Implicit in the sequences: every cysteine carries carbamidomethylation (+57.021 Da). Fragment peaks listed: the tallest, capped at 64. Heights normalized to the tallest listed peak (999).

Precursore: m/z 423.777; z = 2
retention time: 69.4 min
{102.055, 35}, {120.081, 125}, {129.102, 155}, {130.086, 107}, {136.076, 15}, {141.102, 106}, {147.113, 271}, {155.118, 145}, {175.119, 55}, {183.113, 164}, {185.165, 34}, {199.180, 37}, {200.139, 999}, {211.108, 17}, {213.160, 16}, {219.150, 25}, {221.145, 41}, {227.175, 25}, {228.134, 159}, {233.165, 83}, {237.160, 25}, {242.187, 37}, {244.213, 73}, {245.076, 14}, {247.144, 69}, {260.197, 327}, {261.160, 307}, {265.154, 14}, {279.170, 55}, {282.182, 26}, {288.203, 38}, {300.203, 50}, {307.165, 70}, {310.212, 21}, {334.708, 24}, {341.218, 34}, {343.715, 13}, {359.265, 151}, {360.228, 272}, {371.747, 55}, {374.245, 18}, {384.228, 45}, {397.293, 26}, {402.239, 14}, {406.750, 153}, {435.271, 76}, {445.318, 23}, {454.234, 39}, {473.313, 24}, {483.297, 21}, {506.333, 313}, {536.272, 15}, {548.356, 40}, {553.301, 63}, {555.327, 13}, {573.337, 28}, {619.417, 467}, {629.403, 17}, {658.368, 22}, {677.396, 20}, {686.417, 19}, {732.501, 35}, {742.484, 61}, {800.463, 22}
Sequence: NILFVIK
Match confidence: firm
Modified residues: none
Intensity explained: 70%
Precursor neutral mass: 845.539 Da
What each peak is:
120.08,immonium F
129.10,y1-18
130.09,y1-17
147.11,y1
185.17,int VI-28
199.18,int IL-28
200.14,a2
211.11,b2-17
213.16,int VI
219.15,int FV-28
227.18,int IL
228.13,b2
233.17,int LF-28
242.19,y2-18
247.14,int FV
260.20,y2
261.16,int LF
310.21,y5(2+)
341.22,b3
359.27,y3
360.23,int LFV
374.25,int ILF
473.31,int ILFV
506.33,y4
619.42,y5
732.50,y6

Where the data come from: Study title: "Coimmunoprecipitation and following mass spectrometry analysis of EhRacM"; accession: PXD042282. Sample from Entamoeba histolytica HM-1:IMSS. Experimental condition: strain: HM-1:IMSS; material: trophozoites; genotype: empty vector (pEhEx-HA mock); treatment: DSP crosslinking; medium: BIS medium; extract: anti-HA co-immunoprecipitation eluate. Proteins were subjected to digestion with trypsin. Mass spectrometer: Orbitrap Fusion Lumos.